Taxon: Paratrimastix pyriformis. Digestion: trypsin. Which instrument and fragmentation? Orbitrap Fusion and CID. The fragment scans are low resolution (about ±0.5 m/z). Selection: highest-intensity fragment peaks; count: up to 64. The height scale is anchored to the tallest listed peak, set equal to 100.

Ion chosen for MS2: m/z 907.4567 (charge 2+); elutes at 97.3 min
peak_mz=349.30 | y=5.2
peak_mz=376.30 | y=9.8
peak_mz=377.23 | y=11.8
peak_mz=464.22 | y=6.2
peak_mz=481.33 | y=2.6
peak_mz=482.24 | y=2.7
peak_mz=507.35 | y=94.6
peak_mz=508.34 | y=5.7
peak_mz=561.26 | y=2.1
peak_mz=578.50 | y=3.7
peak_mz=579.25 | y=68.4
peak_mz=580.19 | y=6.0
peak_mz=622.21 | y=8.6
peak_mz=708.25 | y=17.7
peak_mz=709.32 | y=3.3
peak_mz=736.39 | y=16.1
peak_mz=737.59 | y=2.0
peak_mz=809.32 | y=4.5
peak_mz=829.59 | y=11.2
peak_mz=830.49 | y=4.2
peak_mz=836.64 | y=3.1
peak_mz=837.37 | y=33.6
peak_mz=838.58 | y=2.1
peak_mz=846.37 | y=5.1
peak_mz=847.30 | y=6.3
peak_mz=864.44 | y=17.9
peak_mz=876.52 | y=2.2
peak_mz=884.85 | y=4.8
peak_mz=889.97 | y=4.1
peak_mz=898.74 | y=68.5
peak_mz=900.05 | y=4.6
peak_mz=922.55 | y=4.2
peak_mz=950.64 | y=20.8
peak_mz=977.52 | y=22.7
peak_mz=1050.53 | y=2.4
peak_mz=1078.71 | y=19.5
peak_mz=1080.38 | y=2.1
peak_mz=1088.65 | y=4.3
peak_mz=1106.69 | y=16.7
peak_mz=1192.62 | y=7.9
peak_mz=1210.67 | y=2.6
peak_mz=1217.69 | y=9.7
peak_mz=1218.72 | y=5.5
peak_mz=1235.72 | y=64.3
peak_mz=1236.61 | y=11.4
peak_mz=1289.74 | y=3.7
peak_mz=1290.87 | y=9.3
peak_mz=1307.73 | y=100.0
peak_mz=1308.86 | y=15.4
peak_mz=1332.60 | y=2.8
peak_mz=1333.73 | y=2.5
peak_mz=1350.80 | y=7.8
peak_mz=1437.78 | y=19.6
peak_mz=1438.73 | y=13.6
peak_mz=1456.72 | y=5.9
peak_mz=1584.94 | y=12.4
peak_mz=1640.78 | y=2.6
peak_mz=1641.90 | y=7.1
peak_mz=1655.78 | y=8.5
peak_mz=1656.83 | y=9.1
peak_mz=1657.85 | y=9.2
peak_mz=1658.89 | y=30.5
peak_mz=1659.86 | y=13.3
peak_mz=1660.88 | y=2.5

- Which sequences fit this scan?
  {"(+229.16)-FSDEELQNDMK(+229.16)": "99%"}

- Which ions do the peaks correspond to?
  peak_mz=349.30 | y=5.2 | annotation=a1
peak_mz=376.30 | y=9.8 | annotation=y1
peak_mz=377.23 | y=11.8 | annotation=b1
peak_mz=464.22 | y=6.2 | annotation=b2
peak_mz=481.33 | y=2.6 | annotation=?
peak_mz=482.24 | y=2.7 | annotation=?
peak_mz=507.35 | y=94.6 | annotation=y2
peak_mz=508.34 | y=5.7 | annotation=y2 iso1
peak_mz=561.26 | y=2.1 | annotation=b3-H2O
peak_mz=578.50 | y=3.7 | annotation=?
peak_mz=579.25 | y=68.4 | annotation=b3
peak_mz=580.19 | y=6.0 | annotation=b3 iso1
peak_mz=622.21 | y=8.6 | annotation=y3
peak_mz=708.25 | y=17.7 | annotation=b4
peak_mz=709.32 | y=3.3 | annotation=b4 iso1
peak_mz=736.39 | y=16.1 | annotation=y4
peak_mz=737.59 | y=2.0 | annotation=y4 iso1
peak_mz=809.32 | y=4.5 | annotation=a5
peak_mz=829.59 | y=11.2 | annotation=?
peak_mz=830.49 | y=4.2 | annotation=?
peak_mz=836.64 | y=3.1 | annotation=?
peak_mz=837.37 | y=33.6 | annotation=b5
peak_mz=838.58 | y=2.1 | annotation=?
peak_mz=846.37 | y=5.1 | annotation=y5-H2O
peak_mz=847.30 | y=6.3 | annotation=y5-NH3
peak_mz=864.44 | y=17.9 | annotation=y5
peak_mz=876.52 | y=2.2 | annotation=?
peak_mz=884.85 | y=4.8 | annotation=?
peak_mz=889.97 | y=4.1 | annotation=?
peak_mz=898.74 | y=68.5 | annotation=precursor-H2O++
peak_mz=900.05 | y=4.6 | annotation=?
peak_mz=922.55 | y=4.2 | annotation=a6
peak_mz=950.64 | y=20.8 | annotation=b6
peak_mz=977.52 | y=22.7 | annotation=y6
peak_mz=1050.53 | y=2.4 | annotation=a7
peak_mz=1078.71 | y=19.5 | annotation=b7
peak_mz=1080.38 | y=2.1 | annotation=?
peak_mz=1088.65 | y=4.3 | annotation=y7-H2O
peak_mz=1106.69 | y=16.7 | annotation=y7
peak_mz=1192.62 | y=7.9 | annotation=b8
peak_mz=1210.67 | y=2.6 | annotation=?
peak_mz=1217.69 | y=9.7 | annotation=y8-H2O
peak_mz=1218.72 | y=5.5 | annotation=?
peak_mz=1235.72 | y=64.3 | annotation=y8
peak_mz=1236.61 | y=11.4 | annotation=y8 iso1
peak_mz=1289.74 | y=3.7 | annotation=b9-H2O
peak_mz=1290.87 | y=9.3 | annotation=?
peak_mz=1307.73 | y=100.0 | annotation=b9
peak_mz=1308.86 | y=15.4 | annotation=b9 iso1
peak_mz=1332.60 | y=2.8 | annotation=y9-H2O
peak_mz=1333.73 | y=2.5 | annotation=?
peak_mz=1350.80 | y=7.8 | annotation=y9
peak_mz=1437.78 | y=19.6 | annotation=y10
peak_mz=1438.73 | y=13.6 | annotation=?
peak_mz=1456.72 | y=5.9 | annotation=?
peak_mz=1584.94 | y=12.4 | annotation=?
peak_mz=1640.78 | y=2.6 | annotation=?
peak_mz=1641.90 | y=7.1 | annotation=?
peak_mz=1655.78 | y=8.5 | annotation=?
peak_mz=1656.83 | y=9.1 | annotation=?
peak_mz=1657.85 | y=9.2 | annotation=?
peak_mz=1658.89 | y=30.5 | annotation=?
peak_mz=1659.86 | y=13.3 | annotation=?
peak_mz=1660.88 | y=2.5 | annotation=?